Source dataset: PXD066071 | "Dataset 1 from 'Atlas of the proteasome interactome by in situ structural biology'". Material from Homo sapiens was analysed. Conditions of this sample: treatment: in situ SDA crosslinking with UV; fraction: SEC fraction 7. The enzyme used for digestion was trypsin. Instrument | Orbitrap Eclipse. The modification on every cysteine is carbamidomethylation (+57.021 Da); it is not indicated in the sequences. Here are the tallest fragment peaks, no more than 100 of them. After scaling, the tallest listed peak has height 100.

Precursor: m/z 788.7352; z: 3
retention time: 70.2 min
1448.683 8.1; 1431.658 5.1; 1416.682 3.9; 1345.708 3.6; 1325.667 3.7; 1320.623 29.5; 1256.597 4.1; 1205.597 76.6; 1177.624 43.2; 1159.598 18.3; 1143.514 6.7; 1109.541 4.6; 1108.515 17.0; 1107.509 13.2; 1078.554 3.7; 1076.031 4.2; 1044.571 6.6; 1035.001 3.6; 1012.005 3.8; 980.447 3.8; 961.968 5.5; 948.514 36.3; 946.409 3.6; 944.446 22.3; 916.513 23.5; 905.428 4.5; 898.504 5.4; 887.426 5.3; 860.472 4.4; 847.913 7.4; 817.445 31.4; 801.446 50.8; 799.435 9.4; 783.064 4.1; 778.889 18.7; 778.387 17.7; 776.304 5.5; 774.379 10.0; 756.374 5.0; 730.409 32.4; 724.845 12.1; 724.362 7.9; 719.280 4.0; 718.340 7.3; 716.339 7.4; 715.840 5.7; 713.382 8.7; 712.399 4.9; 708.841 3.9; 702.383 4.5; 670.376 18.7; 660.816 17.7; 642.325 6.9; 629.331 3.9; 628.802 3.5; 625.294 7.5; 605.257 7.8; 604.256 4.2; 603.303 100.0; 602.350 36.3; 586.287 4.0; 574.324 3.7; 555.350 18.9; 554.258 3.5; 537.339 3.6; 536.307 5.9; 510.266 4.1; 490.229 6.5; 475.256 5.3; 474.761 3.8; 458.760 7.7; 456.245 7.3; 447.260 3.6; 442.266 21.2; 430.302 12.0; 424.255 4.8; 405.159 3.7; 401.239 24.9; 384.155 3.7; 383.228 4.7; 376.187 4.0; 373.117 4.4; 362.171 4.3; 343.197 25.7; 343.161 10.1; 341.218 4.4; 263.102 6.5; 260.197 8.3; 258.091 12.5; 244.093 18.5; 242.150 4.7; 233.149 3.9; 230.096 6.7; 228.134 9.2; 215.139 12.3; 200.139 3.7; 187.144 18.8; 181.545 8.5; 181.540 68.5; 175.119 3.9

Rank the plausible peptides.
TLQVLDFVQDPCFAQGDGLIK [0.99]

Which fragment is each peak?
260.197 = y2; 187.144 = y3^2; 430.302 = y4; 602.350 = y6; 730.409 = y7; 801.446 = y8; 948.514 = y9; 474.761 = y9^2; 1205.597 = y11; 603.303 = y11^2; 1320.623 = y12; 660.816 = y12^2; 1448.683 = y13; 724.845 = y13^2; 774.379 = y14^2; 847.913 = y15^2; 905.428 = y16^2; 961.968 = y17^2; 215.139 = b2; 343.197 = b3; 442.266 = b4; 555.350 = b5; 670.376 = b6; 817.445 = b7; 916.513 = b8; 1044.571 = b9; 1159.598 = b10; 1416.682 = b12; 712.399 = y7-H2O; 713.382 = y7-NH3; 1431.658 = y13-NH3; 715.840 = y13-H2O^2; 424.255 = b4-H2O; 537.339 = b5-H2O; 799.435 = b7-H2O; 898.504 = b8-H2O; 783.064 = parent-NH3^3; 200.139 = internal QV-CO; 228.134 = internal QV; 230.096 = internal PC-CO; 242.150 = internal LQ; 244.093 = internal QD; 258.091 = internal PC; 263.102 = internal DF; 341.218 = internal LQV; 343.161 = internal VQD; 362.171 = internal DFV; 373.117 = internal DPC; 376.187 = internal LDF; 405.159 = internal PCF; 456.245 = internal QVLD; 475.256 = internal VLDF; 490.229 = internal DFVQ; 604.256 = internal PCFAQ; 716.339 = y13-H2O^2 iso1

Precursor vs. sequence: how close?
A theoretical m/z of 788.7350 puts the error at +0.3 ppm.

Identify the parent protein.
26S proteasome non-ATPase regulatory subunit 13 (PSMD13, Q9UNM6), residues 38 to 58.